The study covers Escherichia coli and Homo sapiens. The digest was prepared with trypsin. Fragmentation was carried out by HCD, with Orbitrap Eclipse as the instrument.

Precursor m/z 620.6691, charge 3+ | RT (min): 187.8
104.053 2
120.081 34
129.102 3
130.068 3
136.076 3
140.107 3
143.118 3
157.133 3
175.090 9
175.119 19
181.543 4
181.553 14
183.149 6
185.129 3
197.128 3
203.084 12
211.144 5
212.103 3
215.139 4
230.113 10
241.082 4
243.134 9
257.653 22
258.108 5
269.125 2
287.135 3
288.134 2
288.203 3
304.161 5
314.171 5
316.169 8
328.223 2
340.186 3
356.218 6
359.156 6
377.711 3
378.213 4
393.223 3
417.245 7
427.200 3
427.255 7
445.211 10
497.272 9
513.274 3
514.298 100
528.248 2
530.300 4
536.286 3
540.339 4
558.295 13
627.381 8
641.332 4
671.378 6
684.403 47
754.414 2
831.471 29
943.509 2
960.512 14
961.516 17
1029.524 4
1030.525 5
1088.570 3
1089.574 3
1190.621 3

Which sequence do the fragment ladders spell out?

Given a precursor m/z of 620.6691 and a charge of 3+, the neutral mass equals 1858.985 Da.

y series, read from the C-terminus, beginning at water plus a proton (19.018):
y1 175.119: +156.101 = R
y2 304.161: +129.042 = E
y3 417.245: +113.084 = L/I
y4 514.298: +97.053 = P
y5 627.381: +113.083 = L/I
y6 684.403: +57.022 = G
y7 831.471: +147.068 = F
y8 960.512: +129.041 = E
y9 1088.570: +128.058 = Q
Taking the last y ion from MH+ leaves 771.42 = a gap (residues unknown)

Here is the b series, read from the N-terminus and starting from a proton (1.007):
b2 203.084: +202.077 = a gap that may be A + M, or D + S, or T + T (this step gives no order)
b3 316.169: +113.085 = L/I
b4 445.211: +129.042 = E
b5 558.295: +113.084 = L/I
b6 671.378: +113.083 = L/I
b 1029.524: +358.146 = a gap (residues unknown)

Joining the ladders at b 671.378 and y 1088.570: 101.05 = T

These steps get as far as {202.077}LELLTQEFGLPLER, leaving the gaps open. L is written for L/I.

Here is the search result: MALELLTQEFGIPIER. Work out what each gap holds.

202.077 = MA (calculated 202.078)
The peptide's calculated mass is 1858.986 Da.

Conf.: 99%
Assignments: immonium M (104.053) | immonium F (120.081) | internal AL-CO (157.133) | a2 (175.090) | y1 (175.119) | internal IP-CO (183.149) | internal AL (185.129) | internal LT-H2O (197.128) | b2 (203.084) | internal IP (211.144) | internal TQ-H2O (212.103) | internal LT (215.139) | internal TQ (230.113) | internal LE (243.134) | y4++ (257.653) | internal QE (258.108) | y2-NH3 (287.135) | y2 (304.161) | internal ALE (314.171) | b3 (316.169) | internal LLT (328.223) | internal PIE (340.186) | internal LEL (356.218) | internal TQE (359.156) | y3 (417.245) | b4-H2O (427.200) | internal ALEL (427.255) | b4 (445.211) | y4-NH3 (497.272) | y4 (514.298) | a5 (530.300) | b5 (558.295) | y5 (627.381) | b6 (671.378) | y6 (684.403) | b7-H2O (754.414) | y7 (831.471) | y8 (960.512) | b9 (1029.524) | b9 13C (1030.525) | y9 (1088.570) | y9 13C (1089.574)